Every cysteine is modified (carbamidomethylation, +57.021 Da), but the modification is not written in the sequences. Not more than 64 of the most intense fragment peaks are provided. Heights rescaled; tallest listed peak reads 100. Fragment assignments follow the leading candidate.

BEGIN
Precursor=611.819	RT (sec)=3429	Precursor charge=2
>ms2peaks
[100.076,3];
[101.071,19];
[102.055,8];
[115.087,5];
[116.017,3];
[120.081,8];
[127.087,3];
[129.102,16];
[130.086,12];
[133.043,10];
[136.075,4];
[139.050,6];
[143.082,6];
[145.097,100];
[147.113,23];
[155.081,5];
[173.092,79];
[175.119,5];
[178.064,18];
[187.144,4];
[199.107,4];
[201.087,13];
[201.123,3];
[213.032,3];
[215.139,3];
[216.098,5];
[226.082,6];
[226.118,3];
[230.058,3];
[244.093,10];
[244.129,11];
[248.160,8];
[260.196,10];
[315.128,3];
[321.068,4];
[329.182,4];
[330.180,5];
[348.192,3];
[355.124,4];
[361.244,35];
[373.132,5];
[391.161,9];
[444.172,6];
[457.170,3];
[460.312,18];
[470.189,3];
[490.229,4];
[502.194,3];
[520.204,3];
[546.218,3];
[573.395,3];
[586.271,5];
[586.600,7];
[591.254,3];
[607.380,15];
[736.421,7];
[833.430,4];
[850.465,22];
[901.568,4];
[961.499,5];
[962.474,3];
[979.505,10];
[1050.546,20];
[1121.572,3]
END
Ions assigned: 147.113 (y1); 260.196 (y2); 361.244 (y3); 460.312 (y4); 607.380 (y5); 736.421 (y6); 850.465 (y7); 979.505 (y8); 1050.546 (y9); 1121.572 (y10); 173.092 (b2); 244.129 (b3); 129.102 (y1-H2O); 130.086 (y1-NH3); 833.430 (y7-NH3); 961.499 (y8-H2O); 962.474 (y8-NH3); 155.081 (b2-H2O); 226.118 (b3-H2O); 470.189 (b5-NH3); 145.097 (a2); 115.087 (AA-CO internal); 143.082 (AA internal); 187.144 (TL-CO internal); 201.087 (AE internal); 201.123 (VT internal); 215.139 (TL internal); 216.098 (EN-CO internal); 226.082 (EN-H2O internal); 244.093 (EN internal); 315.128 (AEN internal); 330.180 (FVT-H2O internal); 348.192 (FVT internal); 355.124 (ENE-H2O internal); 373.132 (ENE internal); 391.161 (NEF internal); 444.172 (AENE internal); 490.229 (NEFV internal); 520.204 (ENEF internal); 102.055 (immonium E); 120.081 (immonium F)
Peptide call: TAAENEFVTLK, confident, 99%
Modifications: none
Molecular formula: C54H87N13O19
Cleavages seen: 10 of 10
Precursor neutral mass: 1221.623 Da

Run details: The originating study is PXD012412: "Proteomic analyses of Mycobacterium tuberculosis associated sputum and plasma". The study's record names Mycobacterium tuberculosis and Homo sapiens. Proteomic survey of sputum and blood plasma from people with active tuberculosis, latent tuberculosis and healthy individuals, aiming to find biomarkers that distinguish infection outcomes. Proteins digested by filter-aided sample preparation (FASP) with trypsin; shotgun LC-MS/MS on an Ultimate 3000 nano-LC coupled to a Q Exactive mass spectrometer, data-dependent acquisition. Proteins were proteolysed with trypsin. Recorded with HCD fragmentation (instrument: Q Exactive).